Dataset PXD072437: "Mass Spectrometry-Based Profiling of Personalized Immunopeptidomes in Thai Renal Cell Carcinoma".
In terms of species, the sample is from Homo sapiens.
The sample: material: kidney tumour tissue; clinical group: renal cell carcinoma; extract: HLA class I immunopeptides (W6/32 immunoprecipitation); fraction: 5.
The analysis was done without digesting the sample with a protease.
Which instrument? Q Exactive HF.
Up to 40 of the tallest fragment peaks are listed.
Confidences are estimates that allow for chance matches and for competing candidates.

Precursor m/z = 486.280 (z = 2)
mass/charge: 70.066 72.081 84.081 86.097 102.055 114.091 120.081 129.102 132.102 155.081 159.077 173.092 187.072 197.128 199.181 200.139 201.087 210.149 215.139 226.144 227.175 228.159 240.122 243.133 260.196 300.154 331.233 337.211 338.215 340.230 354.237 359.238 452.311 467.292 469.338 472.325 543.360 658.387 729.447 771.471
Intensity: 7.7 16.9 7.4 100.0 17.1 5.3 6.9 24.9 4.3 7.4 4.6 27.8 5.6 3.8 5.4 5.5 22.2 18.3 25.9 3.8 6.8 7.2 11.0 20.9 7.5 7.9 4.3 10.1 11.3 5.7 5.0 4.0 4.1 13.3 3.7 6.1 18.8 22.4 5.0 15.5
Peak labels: 132.102 y1, 359.238 y3, 472.325 y4, 543.360 y5, 658.387 y6, 771.471 y7, 201.087 b2, 114.091 y1-H2O, 173.092 a2, 159.077 DA-CO internal, 187.072 DA internal, 215.139 EL-CO internal, 243.133 EL internal, 300.154 LDA internal, 86.097 imm(L/I), 102.055 imm(E)
Assignment: AELDALRAL (near certain)
Theoretical neutral mass: 970.5447 Da
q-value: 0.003
Measured neutral mass: 970.545 Da
Order not shown by the fragments: A1-E2, R7-A8